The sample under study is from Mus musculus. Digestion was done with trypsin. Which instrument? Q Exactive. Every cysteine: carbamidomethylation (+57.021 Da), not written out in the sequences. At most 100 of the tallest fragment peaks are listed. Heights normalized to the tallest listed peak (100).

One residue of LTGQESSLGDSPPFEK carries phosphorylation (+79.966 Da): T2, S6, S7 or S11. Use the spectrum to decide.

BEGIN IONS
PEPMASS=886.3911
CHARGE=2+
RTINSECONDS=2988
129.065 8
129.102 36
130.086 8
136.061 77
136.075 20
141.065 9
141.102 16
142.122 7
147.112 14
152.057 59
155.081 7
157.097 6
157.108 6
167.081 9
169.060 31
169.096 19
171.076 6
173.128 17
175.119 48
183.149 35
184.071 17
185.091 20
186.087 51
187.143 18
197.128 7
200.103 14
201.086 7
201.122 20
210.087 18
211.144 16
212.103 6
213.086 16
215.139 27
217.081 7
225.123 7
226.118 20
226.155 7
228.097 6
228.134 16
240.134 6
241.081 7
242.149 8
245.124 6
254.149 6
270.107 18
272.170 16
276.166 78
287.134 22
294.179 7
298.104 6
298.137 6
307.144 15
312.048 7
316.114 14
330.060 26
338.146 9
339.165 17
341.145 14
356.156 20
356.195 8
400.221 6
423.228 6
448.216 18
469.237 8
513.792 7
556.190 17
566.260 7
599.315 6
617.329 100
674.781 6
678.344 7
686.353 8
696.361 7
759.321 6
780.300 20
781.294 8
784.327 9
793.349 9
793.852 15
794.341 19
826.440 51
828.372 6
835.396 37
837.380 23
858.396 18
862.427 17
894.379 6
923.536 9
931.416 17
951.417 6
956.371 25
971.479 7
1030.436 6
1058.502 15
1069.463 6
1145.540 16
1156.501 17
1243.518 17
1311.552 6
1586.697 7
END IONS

The location is S11: LTGQESSLGDS[Phospho]PPFEK. Judged by y6 at 784.327, y8 at 956.371 and y9 at 1069.463, the fit is to S11 and not to S7. A modification at S11 accounts for y6 at 784.327, y8 at 956.371 and y10 at 1156.501, whereas one at S6 does not. For b2 at 215.139, y8 at 956.371 and y10 at 1156.501, S11 gives a match and placement on T2 gives none.

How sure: 99%
Fragment ions: 129.102 y1-H2O, 130.086 y1-NH3, 147.112 y1, 187.143 a2, 197.128 b2-H2O, 215.139 b2, 254.149 b3-H2O, 287.134 TGQ internal, 400.221 b4, 423.228 y3, 599.315 y5-H2O, 617.329 y5, 686.353 y6-H3PO4, 784.327 y6, 858.396 y8-H3PO4, 956.371 y8, 971.479 y9-H3PO4, 1058.502 y10-H3PO4, 1069.463 y9, 1145.540 y11-H3PO4, 1156.501 y10, 1243.518 y11